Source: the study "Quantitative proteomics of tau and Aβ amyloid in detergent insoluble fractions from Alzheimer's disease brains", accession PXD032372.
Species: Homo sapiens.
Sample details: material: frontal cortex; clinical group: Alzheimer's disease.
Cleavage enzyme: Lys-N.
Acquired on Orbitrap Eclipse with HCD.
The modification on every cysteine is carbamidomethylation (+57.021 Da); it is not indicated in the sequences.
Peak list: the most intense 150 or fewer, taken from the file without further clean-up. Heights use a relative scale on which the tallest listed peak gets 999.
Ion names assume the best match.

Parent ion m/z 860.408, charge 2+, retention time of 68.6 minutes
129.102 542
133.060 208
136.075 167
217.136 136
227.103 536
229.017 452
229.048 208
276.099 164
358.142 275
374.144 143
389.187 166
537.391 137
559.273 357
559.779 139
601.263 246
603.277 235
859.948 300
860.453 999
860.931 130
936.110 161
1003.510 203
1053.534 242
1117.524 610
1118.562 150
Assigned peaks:
mz,ion
133.060,y1
603.277,y5
276.099,b2
389.187,b3
1003.510,b8
1117.524,b9
559.273,b9++
1053.534,b9-CH4SO
358.142,int(PEM)
601.263,int(PM[Oxidation]EIN)
559.779,b9++ 13C
Putative peptide: M[Oxidation]QLKPM[Oxidation]EINPEMLN [90%]
Mods: oxidation on M1 and oxidation on M6 | Monoisotopic mass: 1718.8042 Da | Matched intensity: 41% | Cleavages seen: 5 of 13 | Measured neutral mass: 1718.801 Da | Residues whose order the peaks leave open: M1-Q2, K4-I8, P10-L13